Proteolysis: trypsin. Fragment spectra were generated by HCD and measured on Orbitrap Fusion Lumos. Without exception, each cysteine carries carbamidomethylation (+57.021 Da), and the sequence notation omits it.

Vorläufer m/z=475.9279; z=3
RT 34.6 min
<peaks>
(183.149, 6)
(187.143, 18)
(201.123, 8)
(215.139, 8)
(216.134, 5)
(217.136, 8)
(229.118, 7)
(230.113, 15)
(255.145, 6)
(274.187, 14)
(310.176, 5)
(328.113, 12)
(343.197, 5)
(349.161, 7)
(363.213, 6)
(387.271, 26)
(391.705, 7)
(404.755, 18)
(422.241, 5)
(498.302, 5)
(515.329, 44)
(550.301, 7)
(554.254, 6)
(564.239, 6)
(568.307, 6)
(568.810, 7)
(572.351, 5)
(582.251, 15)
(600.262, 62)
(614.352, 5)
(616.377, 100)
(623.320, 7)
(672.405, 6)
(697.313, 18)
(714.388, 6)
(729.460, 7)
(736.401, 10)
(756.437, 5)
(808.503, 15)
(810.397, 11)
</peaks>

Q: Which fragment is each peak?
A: 274.19: y2, 387.27: y3, 515.33: y4, 616.38: y5, 729.46: y6, 600.26: b6, 697.31: b7, 349.16: b7++, 810.40: b8, 498.30: y4-NH3, 808.50: y7-H2O, 404.76: y7-H2O++, 568.31: y10-H2O++, 255.15: b3-H2O, 582.25: b6-H2O, 187.14: internal LT-CO, 215.14: internal LT, 216.13: internal SK, 230.11: internal TQ, 328.11: internal PDD, 343.20: internal LTQ, 568.81: y10-H2O++ 13C

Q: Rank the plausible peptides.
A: GSKPDDPLTQIVR (0.99)

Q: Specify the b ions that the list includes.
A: b6, b7 and b8.

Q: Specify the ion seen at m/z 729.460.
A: What appears at m/z 729.460 is y6, namely the last 6 residues (LTQIVR), charge 1+.

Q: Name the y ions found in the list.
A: y2, y3, y4, y5 and y6.

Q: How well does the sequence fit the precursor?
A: theoretical_mz=475.9281; error=-0.3 ppm.